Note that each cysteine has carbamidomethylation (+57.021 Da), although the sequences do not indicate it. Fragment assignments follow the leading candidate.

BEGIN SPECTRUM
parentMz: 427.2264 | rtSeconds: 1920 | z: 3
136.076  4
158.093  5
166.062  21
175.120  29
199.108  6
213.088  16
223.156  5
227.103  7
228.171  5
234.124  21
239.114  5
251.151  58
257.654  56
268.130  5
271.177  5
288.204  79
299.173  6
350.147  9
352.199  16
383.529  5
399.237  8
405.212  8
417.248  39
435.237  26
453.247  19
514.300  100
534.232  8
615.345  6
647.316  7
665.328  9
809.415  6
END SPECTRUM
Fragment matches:
175.120: y1
288.204: y2
417.248: y3
514.300: y4
257.654: y4++
615.345: y5
251.151: b2
352.199: b3
453.247: b4
665.328: b6
158.093: y1-NH3
271.177: y2-NH3
399.237: y3-H2O
299.173: y5-H2O++
809.415: y7-H2O
405.212: y7-H2O++
435.237: b4-H2O
647.316: b6-H2O
223.156: a2
199.108: internal-TP
213.088: internal-PD
227.103: internal-PE
239.114: internal-HT
Top hit: IHTTPDTPEIR (firm, 99%)
Mods: none
Elemental formula: C55H90N16O19
Calculated mass: 1278.6568 Da
Cleavages seen: 8 of 10
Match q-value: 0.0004
Protein: Nebulin (Neb, A0A571BF58)
Residues: 5756-5766
Species: Mus musculus
Residues the ladder does not order: I1-H2, P5-D6

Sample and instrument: The sample comes from Mus musculus. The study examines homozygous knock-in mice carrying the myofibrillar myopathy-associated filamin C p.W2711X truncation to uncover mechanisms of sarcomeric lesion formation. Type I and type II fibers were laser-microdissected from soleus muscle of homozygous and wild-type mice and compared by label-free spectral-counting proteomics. Sample details: material: soleus muscle fiber sarcoplasm, laser-microdissected; extract: tryptic digest. Digest: trypsin. Measured on Q Exactive.